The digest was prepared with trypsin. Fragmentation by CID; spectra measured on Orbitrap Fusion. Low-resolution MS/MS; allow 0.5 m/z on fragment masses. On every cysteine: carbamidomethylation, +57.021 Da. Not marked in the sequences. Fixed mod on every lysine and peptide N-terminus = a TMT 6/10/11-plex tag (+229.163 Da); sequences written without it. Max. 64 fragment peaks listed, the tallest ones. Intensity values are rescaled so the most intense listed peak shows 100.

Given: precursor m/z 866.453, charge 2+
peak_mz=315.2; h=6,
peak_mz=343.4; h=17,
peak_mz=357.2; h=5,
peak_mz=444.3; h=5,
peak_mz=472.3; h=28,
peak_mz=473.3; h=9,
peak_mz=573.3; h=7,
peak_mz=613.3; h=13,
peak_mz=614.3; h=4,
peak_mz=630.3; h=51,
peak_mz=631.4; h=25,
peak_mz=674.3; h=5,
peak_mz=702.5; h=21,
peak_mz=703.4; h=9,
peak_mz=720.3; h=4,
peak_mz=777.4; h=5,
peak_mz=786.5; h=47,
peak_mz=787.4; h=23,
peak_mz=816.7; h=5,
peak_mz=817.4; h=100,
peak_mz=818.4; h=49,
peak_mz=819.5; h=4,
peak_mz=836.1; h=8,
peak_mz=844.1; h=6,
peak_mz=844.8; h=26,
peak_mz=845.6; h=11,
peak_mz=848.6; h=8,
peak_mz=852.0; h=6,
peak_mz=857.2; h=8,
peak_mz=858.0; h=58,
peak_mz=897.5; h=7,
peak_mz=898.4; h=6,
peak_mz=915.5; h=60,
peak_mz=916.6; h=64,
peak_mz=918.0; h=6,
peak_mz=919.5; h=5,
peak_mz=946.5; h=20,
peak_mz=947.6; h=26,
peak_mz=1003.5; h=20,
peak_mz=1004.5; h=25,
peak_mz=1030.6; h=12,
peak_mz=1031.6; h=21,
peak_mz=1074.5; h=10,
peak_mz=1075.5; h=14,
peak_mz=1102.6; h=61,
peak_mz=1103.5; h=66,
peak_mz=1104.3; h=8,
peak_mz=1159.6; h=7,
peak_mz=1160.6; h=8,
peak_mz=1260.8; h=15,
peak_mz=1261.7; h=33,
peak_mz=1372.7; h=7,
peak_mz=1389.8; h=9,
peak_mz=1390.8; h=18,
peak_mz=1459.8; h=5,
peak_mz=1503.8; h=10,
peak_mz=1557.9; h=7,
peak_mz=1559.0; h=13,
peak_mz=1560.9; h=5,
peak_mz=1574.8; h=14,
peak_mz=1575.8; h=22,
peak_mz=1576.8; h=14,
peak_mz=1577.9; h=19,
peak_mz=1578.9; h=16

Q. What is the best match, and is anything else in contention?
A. LETEDEGVPSTAVR, 0.99

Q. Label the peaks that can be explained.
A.
a1+	315.2
b1+	343.4
a2+	444.3
b2+	472.3
b2+ iso1	473.3
b3+	573.3
y6-NH3+	613.3
y6-NH3+ iso1	614.3
y6+	630.3
y6+ iso1	631.4
a4+	674.3
b4+	702.5
b4+ iso1	703.4
y8+	786.5
y8+ iso1	787.4
b5+	817.4
b5+ iso1	818.4
y9-H2O+	897.5
y9+	915.5
b6+	946.5
b7+	1003.5
y10+	1030.6
a8+	1074.5
b8+	1102.6
y11+	1159.6
y12+	1260.8
y13-NH3+	1372.7
y13+	1389.8
b13+	1557.9

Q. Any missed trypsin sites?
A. None were missed.

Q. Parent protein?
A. cyclin-dependent kinase (PAPYR_4366, A0ABQ8UK80), residues 48 to 61.

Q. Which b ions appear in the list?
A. b1, b2, b3, b4, b5, b6, b7, b8 and b13.